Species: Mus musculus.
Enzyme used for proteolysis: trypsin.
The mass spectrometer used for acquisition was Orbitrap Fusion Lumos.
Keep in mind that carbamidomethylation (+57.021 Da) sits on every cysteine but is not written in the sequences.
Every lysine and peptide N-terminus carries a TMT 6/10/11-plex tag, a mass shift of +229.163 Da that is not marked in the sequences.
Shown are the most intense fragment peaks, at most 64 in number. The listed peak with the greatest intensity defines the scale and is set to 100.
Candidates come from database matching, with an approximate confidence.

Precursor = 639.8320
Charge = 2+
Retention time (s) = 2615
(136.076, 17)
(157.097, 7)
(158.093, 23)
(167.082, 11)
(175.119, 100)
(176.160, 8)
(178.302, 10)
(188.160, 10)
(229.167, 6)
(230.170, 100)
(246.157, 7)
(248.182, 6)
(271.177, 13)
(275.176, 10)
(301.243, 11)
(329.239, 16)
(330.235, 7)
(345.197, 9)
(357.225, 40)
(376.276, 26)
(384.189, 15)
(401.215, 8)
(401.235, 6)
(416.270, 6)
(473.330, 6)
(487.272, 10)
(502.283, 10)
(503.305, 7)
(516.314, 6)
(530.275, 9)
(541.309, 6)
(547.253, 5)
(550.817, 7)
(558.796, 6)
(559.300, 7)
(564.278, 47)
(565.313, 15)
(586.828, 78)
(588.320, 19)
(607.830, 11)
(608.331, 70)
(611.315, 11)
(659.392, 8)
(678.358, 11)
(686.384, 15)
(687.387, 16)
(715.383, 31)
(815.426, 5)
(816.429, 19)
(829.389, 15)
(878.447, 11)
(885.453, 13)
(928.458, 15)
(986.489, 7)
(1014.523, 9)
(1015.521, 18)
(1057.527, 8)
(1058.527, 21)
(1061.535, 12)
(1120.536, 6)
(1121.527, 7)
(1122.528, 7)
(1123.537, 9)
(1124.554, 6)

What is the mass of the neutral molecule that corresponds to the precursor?
Neutral mass = 2 × (m/z − 1.00728) = 1277.649 Da.

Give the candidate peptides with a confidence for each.
VSSPDYPER
Confidence: 99%

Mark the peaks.
136.076: imm(Y)
158.093: y1-NH3
175.119: y1
230.170: tag ion
301.243: a1
329.239: b1
384.189: y3-NH3
401.215: y3
416.270: b2
503.305: b3
547.253: y4-NH3
564.278: y4
687.387: a5
715.383: b5
878.447: b6

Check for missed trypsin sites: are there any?
Count: 0.

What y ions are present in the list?
y1, y3 and y4.